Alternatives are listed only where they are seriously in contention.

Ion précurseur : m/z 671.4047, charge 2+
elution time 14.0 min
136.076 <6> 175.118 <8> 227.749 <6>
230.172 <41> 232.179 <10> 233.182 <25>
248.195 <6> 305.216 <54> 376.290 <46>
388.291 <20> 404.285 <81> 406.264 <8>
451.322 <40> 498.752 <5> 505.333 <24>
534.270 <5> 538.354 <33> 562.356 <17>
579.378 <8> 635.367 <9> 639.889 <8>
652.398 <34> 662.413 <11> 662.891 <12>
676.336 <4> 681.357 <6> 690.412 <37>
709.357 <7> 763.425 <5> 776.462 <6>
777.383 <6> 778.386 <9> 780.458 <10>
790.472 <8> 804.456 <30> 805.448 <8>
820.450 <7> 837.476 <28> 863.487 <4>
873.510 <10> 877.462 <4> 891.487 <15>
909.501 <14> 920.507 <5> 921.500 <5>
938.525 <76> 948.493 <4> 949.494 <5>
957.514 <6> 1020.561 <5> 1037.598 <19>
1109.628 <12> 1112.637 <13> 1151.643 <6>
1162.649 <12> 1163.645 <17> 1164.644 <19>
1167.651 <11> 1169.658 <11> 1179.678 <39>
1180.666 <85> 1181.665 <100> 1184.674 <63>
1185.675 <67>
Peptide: (tmtpro)-VTGQNSK(tmtpro)
Confidence in the match: near certain
Modified residues: a TMTpro tag on the N-terminus and a TMTpro tag on K7
Elemental formula: C45[13C]14H102N12[15N]4O18
Precursor error: +2.9 ppm
Matched intensity: 44%
Cleavages seen: 6 of 6
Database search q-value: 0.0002
Protein: Probable ATP-dependent RNA helicase DDX52 (DDX52, Q9Y2R4)
Location: 584-590
Protein's organism: Homo sapiens
Precursor neutral mass: 1340.795 Da
Residues the ladder does not order: none
Peak identities:
mz,ion
305.216,tag ion
376.290,a1
404.285,b1
451.322,y1
505.333,b2
538.354,y2
562.356,b3
635.367,y3-NH3
652.398,y3
662.891,precursor-NH3²⁺
690.412,b4
763.425,y4-NH3
776.462,a5
780.458,y4
804.456,b5
820.450,y5-NH3
837.476,y5
891.487,b6
920.507,y6-H2O
921.500,y6-NH3
938.525,y6

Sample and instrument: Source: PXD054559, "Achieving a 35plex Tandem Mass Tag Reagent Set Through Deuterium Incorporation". The sample originates from Homo sapiens. Experimental condition: material: cells. Enzyme: trypsin. Dissociation method: HCD.